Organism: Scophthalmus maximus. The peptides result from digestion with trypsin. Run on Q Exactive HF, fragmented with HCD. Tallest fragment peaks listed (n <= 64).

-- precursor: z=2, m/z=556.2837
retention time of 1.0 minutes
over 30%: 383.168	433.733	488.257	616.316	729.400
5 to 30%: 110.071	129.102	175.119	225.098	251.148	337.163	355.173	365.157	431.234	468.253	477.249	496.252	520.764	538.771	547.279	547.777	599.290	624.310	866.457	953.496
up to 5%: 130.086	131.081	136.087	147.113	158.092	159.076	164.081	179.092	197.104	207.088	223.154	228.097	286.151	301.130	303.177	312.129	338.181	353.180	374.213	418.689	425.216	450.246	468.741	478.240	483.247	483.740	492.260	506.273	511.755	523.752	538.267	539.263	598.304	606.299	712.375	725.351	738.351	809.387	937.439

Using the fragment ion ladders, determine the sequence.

Precursor m/z 556.2837 at 2+ works out to 1110.553 Da neutral mass.

From a start of water plus a proton (19.018), the y ions read from the C-terminal end:
y1 175.119: +156.101 = R
y2 303.177: +128.058 = Q
y3 374.213: +71.036 = A
y4 431.234: +57.021 = G
y5 488.257: +57.023 = G
y6 616.316: +128.059 = Q
y7 729.400: +113.084 = L/I
y8 866.457: +137.057 = H
y9 953.496: +87.039 = S
From: last y ion; to: whole peptide (MH+); difference: 158.06 = tentatively A + S, or G + T, order unknown

b ladder from the N-terminus, baseline proton = 1.007:
b2 159.076: +158.069 = tentatively A + S, or G + T, order unknown
b4 383.168: +224.092 = tentatively H + S, order unknown
b5 496.252: +113.084 = L/I
b6 624.310: +128.058 = Q
b ion 738.351: +114.041 = perhaps N, or G + G
b ion 809.387: +71.036 = A
b ion 937.439: +128.052 = Q
Going from the last b ion to the whole peptide (MH+ minus water): 156.11 = R

Putting the steps together: <gap 158.069>SHLQGGAQR. This is not a full sequence. L is written for L/I.

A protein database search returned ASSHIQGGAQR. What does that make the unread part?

AS accounts for the 158.069 gap (calc. 158.069).
The whole peptide comes to 1110.553 Da, against 1110.553 measured.

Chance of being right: 0.99
Assignments: 616.32 = y6 | 729.40 = y7 | 433.73 = y8++ | 383.17 = b4 | 488.26 = y5 | 547.78 = precursor-H2O++ isotope | 496.25 = b5 | 468.25 = a5 | 477.25 = y9++ | 110.07 = imm. H | 355.17 = a4 | 547.28 = precursor-H2O++ | 520.76 = y10++ | 365.16 = b4-H2O | 225.10 = internal SH | 624.31 = b6 | 175.12 = y1 | 599.29 = y6-NH3 | 431.23 = y4 | 866.46 = y8 | 953.50 = y9 | 251.15 = internal HI | 159.08 = b2 | 338.18 = internal SHI | 478.24 = b5-H2O | 223.15 = internal HI-CO | 809.39 = b9 | 937.44 = b10 | 425.22 = y8-NH3++ | 197.10 = internal SH-CO | 303.18 = y2 | 131.08 = a2 | 228.10 = b3-H2O | 158.09 = y1-NH3 | 312.13 = internal SSH | 606.30 = b6-H2O | 207.09 = internal SH-H2O | 374.21 = y3 | 712.38 = y7-NH3 | 511.76 = y10-H2O++ | 738.35 = b8 | 286.15 = y2-NH3